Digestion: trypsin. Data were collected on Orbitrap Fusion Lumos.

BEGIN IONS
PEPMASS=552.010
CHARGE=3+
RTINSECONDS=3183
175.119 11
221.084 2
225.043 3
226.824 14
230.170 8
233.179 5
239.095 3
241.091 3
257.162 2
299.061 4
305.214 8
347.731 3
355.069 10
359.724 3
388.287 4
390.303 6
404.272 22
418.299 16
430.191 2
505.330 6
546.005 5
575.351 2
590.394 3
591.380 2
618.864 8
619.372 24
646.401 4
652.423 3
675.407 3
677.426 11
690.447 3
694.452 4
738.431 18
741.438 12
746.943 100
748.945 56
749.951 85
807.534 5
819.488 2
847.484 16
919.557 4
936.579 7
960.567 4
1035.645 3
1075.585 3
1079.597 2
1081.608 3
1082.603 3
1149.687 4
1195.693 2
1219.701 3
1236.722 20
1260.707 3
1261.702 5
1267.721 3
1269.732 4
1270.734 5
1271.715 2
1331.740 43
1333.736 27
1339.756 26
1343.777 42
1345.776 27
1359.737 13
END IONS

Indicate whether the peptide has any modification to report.
Yes, it carries a TMTpro tag on the N-terminus and a TMTpro tag on K8.

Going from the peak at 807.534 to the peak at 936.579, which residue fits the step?
For a gap of 129.045, the match is glutamate (E), with residue mass 129.043.

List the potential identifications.
#1 (+304.21)-ISNVELSK(+304.21)R, 0.99

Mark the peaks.
| m/z | ion |
|---|---|
| 175.12 | y1 |
| 305.21 | intact tag |
| 347.73 | y3++ |
| 390.30 | a1 |
| 404.27 | y4++ |
| 418.30 | b1 |
| 430.19 | internal SNVE |
| 505.33 | b2 |
| 546.01 | precursor-H2O+++ |
| 575.35 | y7++ |
| 590.39 | y2-NH3 |
| 591.38 | a3 |
| 618.86 | y8++ |
| 619.37 | b3 |
| 677.43 | y3-NH3 |
| 694.45 | y3 |
| 807.53 | y4 |
| 819.49 | a5 |
| 847.48 | b5 |
| 919.56 | y5-NH3 |
| 936.58 | y5 |
| 960.57 | b6 |
| 1035.65 | y6 |
| 1149.69 | y7 |
| 1219.70 | y8-NH3 |
| 1236.72 | y8 |

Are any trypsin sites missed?
Yes, 1; the enzyme did not cut after K8.

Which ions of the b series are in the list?
b1, b2, b3, b5 and b6.

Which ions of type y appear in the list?
y1, y3, y4, y5, y6, y7 and y8.

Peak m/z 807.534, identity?
m/z 807.534 is due to y4, that is, the last 4 residues (LSKR), charge 1+.